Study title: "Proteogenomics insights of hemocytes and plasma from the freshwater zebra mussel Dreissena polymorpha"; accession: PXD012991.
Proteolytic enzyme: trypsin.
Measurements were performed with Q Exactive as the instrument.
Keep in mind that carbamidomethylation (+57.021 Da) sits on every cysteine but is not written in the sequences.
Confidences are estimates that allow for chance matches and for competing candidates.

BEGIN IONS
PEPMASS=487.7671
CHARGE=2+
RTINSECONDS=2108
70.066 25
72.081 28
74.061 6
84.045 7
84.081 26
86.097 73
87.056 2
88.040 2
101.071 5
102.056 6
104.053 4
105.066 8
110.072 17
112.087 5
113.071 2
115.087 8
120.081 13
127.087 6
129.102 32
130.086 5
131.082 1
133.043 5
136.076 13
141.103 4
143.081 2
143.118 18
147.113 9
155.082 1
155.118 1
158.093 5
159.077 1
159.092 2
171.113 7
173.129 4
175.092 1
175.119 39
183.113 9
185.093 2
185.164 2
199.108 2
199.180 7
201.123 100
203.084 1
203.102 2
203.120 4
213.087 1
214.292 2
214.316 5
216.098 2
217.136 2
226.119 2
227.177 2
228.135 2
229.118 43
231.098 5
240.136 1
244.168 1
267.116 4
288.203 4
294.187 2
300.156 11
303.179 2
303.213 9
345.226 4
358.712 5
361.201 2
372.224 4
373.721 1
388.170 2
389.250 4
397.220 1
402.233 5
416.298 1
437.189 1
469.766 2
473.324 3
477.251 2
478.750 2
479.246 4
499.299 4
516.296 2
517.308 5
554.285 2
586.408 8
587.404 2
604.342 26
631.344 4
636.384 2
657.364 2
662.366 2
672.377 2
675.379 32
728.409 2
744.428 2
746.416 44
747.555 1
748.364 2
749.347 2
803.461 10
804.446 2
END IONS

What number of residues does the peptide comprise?
9 residues.

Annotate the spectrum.
175.119 y1
288.203 y2
389.250 y3
517.308 y4
604.342 y5
675.379 y6
746.416 y7
229.118 b2
300.156 b3
158.093 y1-NH3
372.224 y3-NH3
499.299 y4-H2O
657.364 y6-H2O
728.409 y7-H2O
88.040 a1
201.123 a2
115.087 int. AA-CO
131.082 int. AS-CO
143.081 int. AA
159.077 int. AS
216.098 int. SQ
74.061 imm. T
84.045 imm. Q-NH3
86.097 imm. L/I
101.071 imm. Q
112.087 imm. R-NH3

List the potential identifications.
DLAASQTLR
Confidence: 99%

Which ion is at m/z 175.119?
The peak at m/z 175.119 is the ion y1, which here means the last residue (R), charge 1+.

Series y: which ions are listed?
y1, y2, y3, y4, y5, y6 and y7.